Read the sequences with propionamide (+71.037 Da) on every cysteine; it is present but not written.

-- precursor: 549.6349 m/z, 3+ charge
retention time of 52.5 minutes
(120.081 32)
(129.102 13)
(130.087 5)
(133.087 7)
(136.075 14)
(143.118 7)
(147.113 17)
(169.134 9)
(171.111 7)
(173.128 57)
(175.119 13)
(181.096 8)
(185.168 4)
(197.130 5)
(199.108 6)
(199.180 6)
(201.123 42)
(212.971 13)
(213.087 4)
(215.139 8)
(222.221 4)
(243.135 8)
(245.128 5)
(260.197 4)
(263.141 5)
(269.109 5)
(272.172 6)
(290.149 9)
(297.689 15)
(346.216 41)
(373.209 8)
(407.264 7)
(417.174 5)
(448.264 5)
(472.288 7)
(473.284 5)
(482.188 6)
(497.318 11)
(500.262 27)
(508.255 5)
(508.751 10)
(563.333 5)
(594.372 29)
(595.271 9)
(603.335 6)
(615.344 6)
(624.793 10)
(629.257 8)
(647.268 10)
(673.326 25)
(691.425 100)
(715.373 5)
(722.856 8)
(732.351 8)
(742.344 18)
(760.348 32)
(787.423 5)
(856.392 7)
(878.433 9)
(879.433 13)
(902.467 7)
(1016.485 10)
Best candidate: LPDDATFPVPPPRPK (confidence 90%)
Mods: none | Precursor error: +0.0 ppm | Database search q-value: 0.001 | Species: Bos taurus | Observed mass: 1645.883 Da | Order not shown by the fragments: L1-F7, P8-V9, P12-P14
Assignments: 120.081 imm. F, 129.102 y1-H2O, 130.087 y1-NH3, 147.113 y1, 297.689 y5^2, 346.216 y6^2, 448.264 internal PPPR, 497.318 y4, 594.372 y5, 595.271 b6-H2O, 647.268 internal PDDATF, 691.425 y6, 732.351 a7, 742.344 b7-H2O, 760.348 b7

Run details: Organism: Bos taurus. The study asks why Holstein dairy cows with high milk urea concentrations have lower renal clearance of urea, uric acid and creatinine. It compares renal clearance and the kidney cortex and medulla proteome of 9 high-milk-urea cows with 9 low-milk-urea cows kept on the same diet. Protein cleavage by trypsin. The data come from Q Exactive HF.